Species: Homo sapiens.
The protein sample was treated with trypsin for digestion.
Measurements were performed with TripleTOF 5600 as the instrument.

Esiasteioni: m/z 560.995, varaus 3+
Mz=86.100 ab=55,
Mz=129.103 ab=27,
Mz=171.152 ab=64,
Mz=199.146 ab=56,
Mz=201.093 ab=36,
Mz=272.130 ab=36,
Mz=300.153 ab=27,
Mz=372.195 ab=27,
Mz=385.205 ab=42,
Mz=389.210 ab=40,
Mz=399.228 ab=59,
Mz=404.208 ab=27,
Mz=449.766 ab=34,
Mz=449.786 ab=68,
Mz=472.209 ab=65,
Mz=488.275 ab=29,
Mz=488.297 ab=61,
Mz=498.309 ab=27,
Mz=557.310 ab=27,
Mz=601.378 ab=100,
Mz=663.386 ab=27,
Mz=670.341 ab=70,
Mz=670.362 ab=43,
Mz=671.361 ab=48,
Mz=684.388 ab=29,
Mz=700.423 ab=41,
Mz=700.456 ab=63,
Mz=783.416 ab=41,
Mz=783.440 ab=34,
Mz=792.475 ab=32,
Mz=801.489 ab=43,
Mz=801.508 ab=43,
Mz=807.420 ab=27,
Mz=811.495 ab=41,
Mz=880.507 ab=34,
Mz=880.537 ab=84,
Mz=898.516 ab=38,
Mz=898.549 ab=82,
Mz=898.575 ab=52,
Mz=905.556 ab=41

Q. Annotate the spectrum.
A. {"y1-18": 129.103, "a2": 171.152, "b2": 199.146, "VAE internal": 300.153, "y3-17": 372.195, "y3": 389.210, "b4": 399.228, "y8^2": 449.766, "y4": 488.275, "y5": 601.378, "b7": 670.341, "y6": 700.423, "b8": 783.416, "y7": 801.489, "y8-18": 880.537, "y8": 898.549}

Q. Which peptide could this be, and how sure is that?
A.
1. VVAEVGDIPTVLVQNK [near certain, 99%]

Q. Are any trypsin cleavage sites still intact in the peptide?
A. The peptide contains none.